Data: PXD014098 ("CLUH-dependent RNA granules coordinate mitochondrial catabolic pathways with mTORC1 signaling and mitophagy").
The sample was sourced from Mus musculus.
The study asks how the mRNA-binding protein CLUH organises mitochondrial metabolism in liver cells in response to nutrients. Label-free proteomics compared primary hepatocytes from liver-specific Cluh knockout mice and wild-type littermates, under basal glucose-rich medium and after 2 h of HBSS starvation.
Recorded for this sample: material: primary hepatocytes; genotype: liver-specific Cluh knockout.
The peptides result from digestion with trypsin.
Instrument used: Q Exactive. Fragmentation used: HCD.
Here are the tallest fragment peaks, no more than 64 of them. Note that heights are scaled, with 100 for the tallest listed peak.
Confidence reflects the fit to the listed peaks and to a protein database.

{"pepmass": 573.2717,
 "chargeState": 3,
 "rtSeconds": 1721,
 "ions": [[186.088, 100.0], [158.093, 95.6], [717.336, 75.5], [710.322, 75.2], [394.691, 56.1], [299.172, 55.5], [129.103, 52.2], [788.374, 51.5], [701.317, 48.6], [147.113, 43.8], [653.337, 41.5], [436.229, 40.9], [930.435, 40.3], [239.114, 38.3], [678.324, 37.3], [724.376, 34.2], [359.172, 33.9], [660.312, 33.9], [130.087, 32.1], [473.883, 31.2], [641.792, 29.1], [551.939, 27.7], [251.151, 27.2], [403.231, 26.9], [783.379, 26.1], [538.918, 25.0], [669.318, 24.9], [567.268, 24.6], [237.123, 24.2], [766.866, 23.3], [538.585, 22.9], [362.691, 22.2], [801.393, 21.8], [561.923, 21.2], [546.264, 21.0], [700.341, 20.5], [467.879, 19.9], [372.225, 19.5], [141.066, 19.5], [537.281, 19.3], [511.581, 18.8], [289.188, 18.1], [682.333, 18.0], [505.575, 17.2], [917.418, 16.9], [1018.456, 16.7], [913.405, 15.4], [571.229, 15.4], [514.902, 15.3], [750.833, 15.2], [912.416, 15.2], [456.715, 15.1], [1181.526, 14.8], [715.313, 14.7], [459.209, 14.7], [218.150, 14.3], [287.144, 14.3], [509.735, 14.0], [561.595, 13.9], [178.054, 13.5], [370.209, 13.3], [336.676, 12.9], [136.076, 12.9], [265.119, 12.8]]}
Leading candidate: NAIHTYTQ[+0.9840]AGSHM[+15.9949]AAK (prob. 90%) or NAIHTYTQ[+0.9840]AGSH[+15.9949]MAAK (prob. 5%)
Too few site-determining ions to place the modification firmly.
Modifications: deamidation on Q8 and oxidation on M13
Elemental formula: C72H112N22O25S
Theoretical neutral mass: 1716.7890 Da
Explained intensity: 85%
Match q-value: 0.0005
Protein: Catalase (Cat, P24270)
Order not shown by the fragments: N1-A2
Ion assignments (top candidate): 129.10 [y1-18], 130.09 [y1-17], 136.08 [imm Y], 147.11 [y1], 158.09 [a2], 186.09 [b2], 218.15 [y2], 237.12 [int TY-28], 239.11 [int HT], 251.15 [int IH], 265.12 [int TY], 287.14 [y5^2], 289.19 [y3], 299.17 [b3], 359.17 [y7^2], 362.69 [y8-64^2], 372.23 [y4-64], 394.69 [y8^2], 436.23 [b4], 456.72 [b8-18^2], 459.21 [y9^2], 473.88 [y13^3], 509.74 [y10^2], 511.58 [y14^3], 537.28 [b5], 551.94 [p-64^3], 567.27 [p-18^3], 641.79 [b12^2], 653.34 [y7-64], 660.31 [y6], 678.32 [y13-64^2], 682.33 [b6-18], 700.34 [b6], 701.32 [y13-18^2], 710.32 [y13^2], 715.31 [b13^2], 717.34 [y7], 724.38 [y8-64], 750.83 [b14^2], 766.87 [y14^2], 783.38 [b7-18], 788.37 [y8], 801.39 [b7], 912.42 [b8-18], 913.41 [b8-17], 917.42 [y9], 930.44 [b8], 1018.46 [y10], 1181.53 [y11]